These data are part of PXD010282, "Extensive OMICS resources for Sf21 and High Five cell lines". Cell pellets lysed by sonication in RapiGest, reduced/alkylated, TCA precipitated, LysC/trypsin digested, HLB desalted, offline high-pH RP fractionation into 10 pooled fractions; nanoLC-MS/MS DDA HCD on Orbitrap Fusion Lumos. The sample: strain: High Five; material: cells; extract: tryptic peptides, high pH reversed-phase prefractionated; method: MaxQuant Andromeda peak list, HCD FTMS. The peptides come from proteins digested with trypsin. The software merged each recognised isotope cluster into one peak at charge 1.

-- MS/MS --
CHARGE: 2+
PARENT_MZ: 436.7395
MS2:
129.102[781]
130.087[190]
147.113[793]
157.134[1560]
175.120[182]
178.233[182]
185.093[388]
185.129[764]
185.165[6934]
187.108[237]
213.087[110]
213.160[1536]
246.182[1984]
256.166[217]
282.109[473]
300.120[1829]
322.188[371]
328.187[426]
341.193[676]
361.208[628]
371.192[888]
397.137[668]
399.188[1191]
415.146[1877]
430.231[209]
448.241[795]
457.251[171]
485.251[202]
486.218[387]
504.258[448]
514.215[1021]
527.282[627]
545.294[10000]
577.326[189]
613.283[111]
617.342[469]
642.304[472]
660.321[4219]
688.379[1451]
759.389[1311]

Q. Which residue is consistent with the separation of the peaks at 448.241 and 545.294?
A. The gap is 97.053, which matches proline (P), residue mass 97.053.

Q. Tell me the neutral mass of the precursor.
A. The value is 871.464 Da, the product of (m/z − 1.00728) and 2.

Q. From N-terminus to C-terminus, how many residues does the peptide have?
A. The peptide is 8 residues long.

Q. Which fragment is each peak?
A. 147.113 y_1, 246.182 y_2, 361.208 y_3, 448.241 y_4, 545.294 y_5, 660.321 y_6, 759.389 y_7, 213.160 b_2, 328.187 b_3, 129.102 y_1-H2O, 130.087 y_1-NH3, 430.231 y_4-H2O, 527.282 y_5-H2O, 642.304 y_6-H2O, 371.192 y_7-H2O++, 185.165 a_2, 185.093 internal-PS, 213.087 internal-DP, 282.109 internal-DPS-H2O, 300.120 internal-DPS, 399.188 internal-VDPS, 415.146 internal-DPSD

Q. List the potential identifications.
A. LVDPSDVK [0.99]

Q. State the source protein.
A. Uncharacterized protein LOC118277469 isoform X1 (LOC118277469, A0A9R0EX24, Spodoptera frugiperda), residues 4426 to 4433 (other genes whose proteins hold it: 2).

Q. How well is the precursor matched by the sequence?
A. Expected m/z 436.7398; deviation -0.7 ppm.